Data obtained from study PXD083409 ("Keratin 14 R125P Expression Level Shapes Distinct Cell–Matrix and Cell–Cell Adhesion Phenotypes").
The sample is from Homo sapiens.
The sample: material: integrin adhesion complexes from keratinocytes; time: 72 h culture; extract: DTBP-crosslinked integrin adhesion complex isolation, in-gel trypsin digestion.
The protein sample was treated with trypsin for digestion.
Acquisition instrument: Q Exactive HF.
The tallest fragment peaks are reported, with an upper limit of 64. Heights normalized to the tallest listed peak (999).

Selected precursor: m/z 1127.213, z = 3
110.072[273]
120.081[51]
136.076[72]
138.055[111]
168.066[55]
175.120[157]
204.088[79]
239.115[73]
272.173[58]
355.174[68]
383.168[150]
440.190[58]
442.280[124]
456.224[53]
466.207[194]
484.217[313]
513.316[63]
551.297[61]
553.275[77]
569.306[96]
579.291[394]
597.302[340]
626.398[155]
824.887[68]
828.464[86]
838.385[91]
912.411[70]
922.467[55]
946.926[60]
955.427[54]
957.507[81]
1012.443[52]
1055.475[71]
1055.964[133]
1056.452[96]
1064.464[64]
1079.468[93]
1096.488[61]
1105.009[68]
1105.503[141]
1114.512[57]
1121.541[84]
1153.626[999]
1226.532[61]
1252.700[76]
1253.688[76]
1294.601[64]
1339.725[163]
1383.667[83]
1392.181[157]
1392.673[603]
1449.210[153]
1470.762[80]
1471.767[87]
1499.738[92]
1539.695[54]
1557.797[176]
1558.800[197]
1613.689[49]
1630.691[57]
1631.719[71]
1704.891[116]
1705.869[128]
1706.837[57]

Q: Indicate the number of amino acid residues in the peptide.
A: It has 32 residues.

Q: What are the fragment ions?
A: y1 +R at 175.120 | y4 +PVA at 442.280 | y5 +A at 513.316 | y6 +I at 626.398 | y8 +SD at 828.464 | y9 +E at 957.507 | y11 +PV at 1153.626 | y12 +V at 1252.700 | y13 +S at 1339.725 | y14 +M at 1470.762 | y15 +S at 1557.797 | y16 +F at 1704.891 | y26^2 at 1392.181 | b4 at 383.168 | b5 +T at 484.217 | b6 +L at 597.302 | b9 +PVE at 922.467 | b16^2 at 838.385 | b18^2 +FS at 955.427 | b20^2 +MS at 1064.464 | y26-17^2 at 1383.667 | b5-18 at 466.207 | b6-18 at 579.291 | b18-17^2 at 946.926 | b19-17^2 at 1012.443 | b20-18^2 at 1055.475 | b20-17^2 at 1055.964 | b21-18^2 at 1105.009 | b21-17^2 at 1105.503 | a4 at 355.174 | a5 at 456.224 | a6 at 569.306 | prec-17^3 at 1121.541 | int TH at 239.115 | H immonium at 110.072 | F immonium at 120.081 | y14 M+1 at 1471.767 | y15 M+1 at 1558.800

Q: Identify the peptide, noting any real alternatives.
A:
1. SGTHTLPVEQGDMQGHFSMSVPVESDIAPVAR (confident)

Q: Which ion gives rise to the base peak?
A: For m/z 1153.626, the assignment is y11: the last 11 residues (PVESDIAPVAR), charge 1+.